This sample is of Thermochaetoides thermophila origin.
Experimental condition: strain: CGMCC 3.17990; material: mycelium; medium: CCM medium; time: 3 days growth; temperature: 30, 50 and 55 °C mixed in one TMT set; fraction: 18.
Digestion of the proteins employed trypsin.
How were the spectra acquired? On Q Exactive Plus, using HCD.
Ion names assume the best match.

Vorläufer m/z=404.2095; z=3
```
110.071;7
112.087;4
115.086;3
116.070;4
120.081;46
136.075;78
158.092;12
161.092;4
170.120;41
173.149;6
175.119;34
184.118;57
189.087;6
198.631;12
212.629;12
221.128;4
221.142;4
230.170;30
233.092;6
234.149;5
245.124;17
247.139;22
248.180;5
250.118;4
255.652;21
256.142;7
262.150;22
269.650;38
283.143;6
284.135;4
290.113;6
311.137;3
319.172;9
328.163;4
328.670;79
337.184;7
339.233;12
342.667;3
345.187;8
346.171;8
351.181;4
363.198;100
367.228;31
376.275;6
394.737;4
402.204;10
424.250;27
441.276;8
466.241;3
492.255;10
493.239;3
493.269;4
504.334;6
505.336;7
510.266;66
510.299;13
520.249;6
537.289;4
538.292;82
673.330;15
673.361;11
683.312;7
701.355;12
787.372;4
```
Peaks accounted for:
y3: 363.198
b3: 538.292
Y immonium: 136.075
y4: 510.266
b1^2: 184.118
F immonium: 120.081
b3^2: 269.650
y1: 175.119
b1: 367.228
intact tag: 230.170
b2: 424.250
y2: 262.150
y2-17: 245.124
y5: 673.330
a3: 510.299
b4: 701.355
b2^2: 212.629
y1-17: 158.092
a1: 339.233
a4: 673.361
y4-18: 492.255
y3-17: 346.171
y3-18: 345.187
H immonium: 110.071
TS internal: 189.087
YF-28 internal: 283.143
y5-18^2: 328.163
R-17 immonium: 112.087
TS-28 internal: 161.092
b4^2: 351.181
y6: 787.372
y4-17: 493.239
b4-17^2: 342.667
YF internal: 311.137
Peptide call: (+229.16)-HGNYFTSR - almost certain
Chemical formula: C51[13C]4H80N15[15N]O15
Monoisotopic mass: 1209.6094 Da
Intensity explained: 72%
Cleavages seen: 7 of 7
From protein: Integral membrane protein (CTHT_0071310, G0SFL8)
Species: Chaetomium thermophilum
Residues whose order the peaks leave open: none